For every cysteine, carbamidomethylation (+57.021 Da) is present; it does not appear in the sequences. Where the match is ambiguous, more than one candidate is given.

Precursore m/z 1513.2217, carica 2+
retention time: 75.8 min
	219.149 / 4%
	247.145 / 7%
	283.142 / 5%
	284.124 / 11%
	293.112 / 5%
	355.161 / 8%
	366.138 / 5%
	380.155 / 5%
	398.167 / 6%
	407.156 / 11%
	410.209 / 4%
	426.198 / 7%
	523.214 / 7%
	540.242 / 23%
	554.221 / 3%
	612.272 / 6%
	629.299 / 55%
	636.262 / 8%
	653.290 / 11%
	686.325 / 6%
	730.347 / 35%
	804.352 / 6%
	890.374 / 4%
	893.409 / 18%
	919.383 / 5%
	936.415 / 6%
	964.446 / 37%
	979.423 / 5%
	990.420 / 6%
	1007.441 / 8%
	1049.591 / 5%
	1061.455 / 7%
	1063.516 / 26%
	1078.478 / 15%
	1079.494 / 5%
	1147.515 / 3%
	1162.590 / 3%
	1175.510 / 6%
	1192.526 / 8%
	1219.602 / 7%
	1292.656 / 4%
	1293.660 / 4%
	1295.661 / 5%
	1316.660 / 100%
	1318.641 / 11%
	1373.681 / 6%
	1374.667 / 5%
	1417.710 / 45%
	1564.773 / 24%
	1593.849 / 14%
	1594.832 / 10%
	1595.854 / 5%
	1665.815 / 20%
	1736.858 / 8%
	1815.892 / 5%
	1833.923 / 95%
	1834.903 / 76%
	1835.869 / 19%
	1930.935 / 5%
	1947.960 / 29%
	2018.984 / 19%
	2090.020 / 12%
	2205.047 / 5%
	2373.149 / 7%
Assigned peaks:
y5: 629.299
y6 +T: 730.347
y7 +Y: 893.409
y8 +A: 964.446
y9 +V: 1063.516
y10 +V: 1162.590
y11 +G: 1219.602
y12 +P: 1316.660
y13 +T: 1417.710
y14 +F: 1564.773
y15 +T: 1665.815
y16 +A: 1736.858
y17 +P: 1833.923
y18 +N: 1947.960
y19 +A: 2018.984
y20 +A: 2090.020
y21 +D: 2205.047
y23 +PA: 2373.149
b2 +VF: 247.145
b3 +Y: 410.209
b5 +EN: 653.290
b8 +PAD: 936.415
b9 +A: 1007.441
b10 +A: 1078.478
b11 +N: 1192.526
y5-17: 612.272
y17-18: 1815.892
y18-17: 1930.935
b5-17: 636.262
b7-17: 804.352
b8-17: 919.383
b9-17: 990.420
b10-17: 1061.455
b11-17: 1175.510
a2: 219.149
int(NPA): 283.142
int(PAD): 284.124
int(YE): 293.112
int(PADA): 355.161
int(NPAD): 398.167
int(YEN): 407.156
int(PADAA): 426.198
int(PADAAN): 540.242
int(FYEN): 554.221
First choice: VFYENPADAANPATFTPGVVAYTPNNER 99%
Backbone bonds with an ion: 20 of 27
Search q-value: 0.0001
From protein: Carboxypeptidase regulatory-like domain-containing protein (DPMN_005284, A0A9D4MSY7)
Organism: Dreissena polymorpha
Order not fixed by the main ion series: V1-F2, E4-N5, P6-A7, P24-R28

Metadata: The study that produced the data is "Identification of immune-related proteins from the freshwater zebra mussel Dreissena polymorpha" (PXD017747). The analysed material came from Dreissena polymorpha. Protein cleavage by trypsin. The experiment used Q Exactive HF as its mass spectrometer.